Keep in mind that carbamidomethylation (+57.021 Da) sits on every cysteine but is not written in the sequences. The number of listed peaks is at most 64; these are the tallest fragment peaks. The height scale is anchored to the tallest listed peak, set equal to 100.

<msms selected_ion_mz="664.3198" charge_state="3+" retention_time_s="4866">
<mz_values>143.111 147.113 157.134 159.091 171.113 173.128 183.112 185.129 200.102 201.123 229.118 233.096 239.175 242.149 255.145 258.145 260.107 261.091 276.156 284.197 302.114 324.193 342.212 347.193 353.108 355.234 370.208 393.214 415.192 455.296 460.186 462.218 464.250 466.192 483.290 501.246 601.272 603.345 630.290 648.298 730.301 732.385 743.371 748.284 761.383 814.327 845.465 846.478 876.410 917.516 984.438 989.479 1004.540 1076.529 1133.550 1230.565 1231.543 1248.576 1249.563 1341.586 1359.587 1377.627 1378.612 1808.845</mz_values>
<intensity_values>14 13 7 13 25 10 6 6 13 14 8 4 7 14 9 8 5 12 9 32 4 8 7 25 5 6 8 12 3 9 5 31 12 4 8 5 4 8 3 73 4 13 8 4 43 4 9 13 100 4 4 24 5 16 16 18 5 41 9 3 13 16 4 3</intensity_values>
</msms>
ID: GIIAGAMEN(+0.98)GSLDLWDAEK, probability 99%
Formula: C86H135N21O31S
Calculated monoisotopic mass: 1989.9354 Da
Mass error: +1.1 ppm
Share of listed intensity explained: 74%
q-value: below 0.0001
From protein: Protein transport protein SEC31 (SMACR_06728, A0A8S8ZL78)
Protein positions: 85-103
Protein's organism: Sordaria macrospora
Observed mass: 1989.938 Da
Order not fixed by the main ion series: G1-I2, G5-A6, S11-L12
Fragment assignments: y1 (147.113), int. IA-CO (157.134), immonium W (159.091), b2 (171.113), int. SL-CO (173.128), int. SL-H2O (183.112), int. IA (185.129), int. AGA (200.102), int. SL (201.123), int. LD (229.118), int. ME-CO (233.096), int. IAG (242.149), y2-H2O (258.145), int. GAM (260.107), int. ME (261.091), y2 (276.156), b3 (284.197), int. WD (302.114), y3 (347.193), b4 (355.234), a6 (455.296), y4 (462.218), b6 (483.290), y5-H2O (630.290), y5 (648.298), b8 (743.371), y6 (761.383), y7 (876.410), b11-H2O (984.438), y9 (1076.529), y10 (1133.550), b13 (1230.565), y11-NH3 (1231.543), y11 (1248.576), y12 (1377.627)

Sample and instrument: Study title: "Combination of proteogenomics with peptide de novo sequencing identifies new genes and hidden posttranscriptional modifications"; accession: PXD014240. Taxon: Sordaria macrospora. Recorded for this sample: strain: R19027 (wild type); genotype: wild type; genome: PRJNA391581; material: mycelium; time: 7 days; medium: BMM liquid medium; method: trypsin digestion, pH 8. The peptides result from digestion with trypsin.